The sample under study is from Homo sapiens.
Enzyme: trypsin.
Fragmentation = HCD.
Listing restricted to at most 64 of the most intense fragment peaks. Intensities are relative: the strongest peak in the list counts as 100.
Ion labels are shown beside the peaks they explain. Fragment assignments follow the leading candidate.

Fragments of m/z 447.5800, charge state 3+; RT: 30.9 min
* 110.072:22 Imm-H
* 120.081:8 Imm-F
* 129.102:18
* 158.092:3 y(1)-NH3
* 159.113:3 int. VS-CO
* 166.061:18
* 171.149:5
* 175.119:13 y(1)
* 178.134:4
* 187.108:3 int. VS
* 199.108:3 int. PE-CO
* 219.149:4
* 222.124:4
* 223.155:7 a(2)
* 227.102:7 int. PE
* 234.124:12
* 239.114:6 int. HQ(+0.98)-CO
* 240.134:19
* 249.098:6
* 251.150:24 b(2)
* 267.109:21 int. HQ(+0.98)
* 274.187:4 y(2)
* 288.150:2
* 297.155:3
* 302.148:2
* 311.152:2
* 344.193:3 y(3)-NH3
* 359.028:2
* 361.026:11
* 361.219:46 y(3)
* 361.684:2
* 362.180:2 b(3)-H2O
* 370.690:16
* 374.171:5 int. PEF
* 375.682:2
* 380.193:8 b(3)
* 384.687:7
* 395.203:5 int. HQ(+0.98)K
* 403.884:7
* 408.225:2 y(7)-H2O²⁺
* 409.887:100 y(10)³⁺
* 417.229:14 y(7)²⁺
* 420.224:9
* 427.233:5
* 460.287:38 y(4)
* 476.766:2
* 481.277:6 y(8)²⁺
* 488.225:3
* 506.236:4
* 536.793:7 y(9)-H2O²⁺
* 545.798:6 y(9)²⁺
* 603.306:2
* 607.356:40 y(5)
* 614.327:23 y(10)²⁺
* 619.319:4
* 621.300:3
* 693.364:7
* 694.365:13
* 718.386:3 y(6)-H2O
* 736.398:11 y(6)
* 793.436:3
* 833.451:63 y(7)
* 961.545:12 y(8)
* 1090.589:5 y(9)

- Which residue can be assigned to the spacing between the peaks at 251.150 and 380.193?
  The two peaks differ by 129.043; this matches glutamine (Q) with deamidation, residue mass 129.043.

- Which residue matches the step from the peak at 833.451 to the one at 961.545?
  A gap of 128.094 fits lysine (K), residue mass 128.095.

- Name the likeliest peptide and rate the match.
  IHQ(+0.98)KPEFVSVR - 90%